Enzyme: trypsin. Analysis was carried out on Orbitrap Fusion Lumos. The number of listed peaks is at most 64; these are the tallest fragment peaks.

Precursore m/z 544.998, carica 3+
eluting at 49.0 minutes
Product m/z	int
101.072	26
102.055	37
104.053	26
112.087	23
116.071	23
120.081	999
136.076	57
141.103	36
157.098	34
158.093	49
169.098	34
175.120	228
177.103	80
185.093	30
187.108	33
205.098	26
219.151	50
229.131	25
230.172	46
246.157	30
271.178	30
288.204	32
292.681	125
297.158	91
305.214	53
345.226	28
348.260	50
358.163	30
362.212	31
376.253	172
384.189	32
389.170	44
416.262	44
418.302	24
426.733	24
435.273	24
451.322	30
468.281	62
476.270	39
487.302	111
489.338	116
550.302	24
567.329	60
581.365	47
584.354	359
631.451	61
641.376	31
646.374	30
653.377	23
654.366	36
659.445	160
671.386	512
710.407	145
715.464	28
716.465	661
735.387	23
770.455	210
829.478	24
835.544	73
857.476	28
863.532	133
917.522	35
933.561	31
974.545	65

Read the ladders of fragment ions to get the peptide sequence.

The neutral mass calculated from the precursor m/z 544.998 and charge 3+ is 1631.972 Da.

y ladder (C-terminus first), start = water + proton (19.018):
y1 175.120: +156.102 = R
y2 288.204: +113.084 = L/I
y3 416.262: +128.058 = Q
y4 487.302: +71.040 = A
y5 584.354: +97.052 = P
y6 671.386: +87.032 = S
y7 770.455: +99.069 = V
y8 917.522: +147.067 = F
y9 974.545: +57.023 = G
What remains between the final y ion and the whole peptide (MH+)? 658.43 = a gap, not read here

b-ion ladder, read starting at the N-terminus, from a single proton (1.007):
b1 376.253: +375.246 = A with the terminal +304.21
b2 489.338: +113.085 = L/I
b4 659.445: +170.107 = a gap that could be A + V, or G + L/I
b5 716.465: +57.020 = G
b6 863.532: +147.067 = F

Result: (tmtpro)-AL[gap 170.107]GFVSPAQLR, incomplete where a mass is shown. Mass does not tell L from I, so L stands for either.

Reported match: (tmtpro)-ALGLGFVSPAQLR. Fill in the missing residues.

GL weighs 170.106, for the gap of 170.107.
The whole peptide comes to 1631.968 Da, against 1631.972 measured.

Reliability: high, 99%
Annotation:
- imm(Q), 101.072
- imm(R-NH3), 112.087
- imm(F), 120.081
- PA-CO internal, 141.103
- SP-CO internal, 157.098
- y1-NH3, 158.093
- PA internal, 169.098
- y1, 175.120
- GF-CO internal, 177.103
- SP internal, 185.093
- VS internal, 187.108
- GF internal, 205.098
- y2-NH3, 271.178
- y2, 288.204
- y5(2+), 292.681
- PAQ internal, 297.158
- whole tag, 305.214
- a1, 348.260
- b1, 376.253
- SPAQ internal, 384.189
- y3, 416.262
- y4, 487.302
- b2, 489.338
- y5-NH3, 567.329
- y5, 584.354
- a4, 631.451
- y6-H2O, 653.377
- b4, 659.445
- y6, 671.386
- b5, 716.465
- y7, 770.455
- a6, 835.544
- b6, 863.532
- y8, 917.522
- y9, 974.545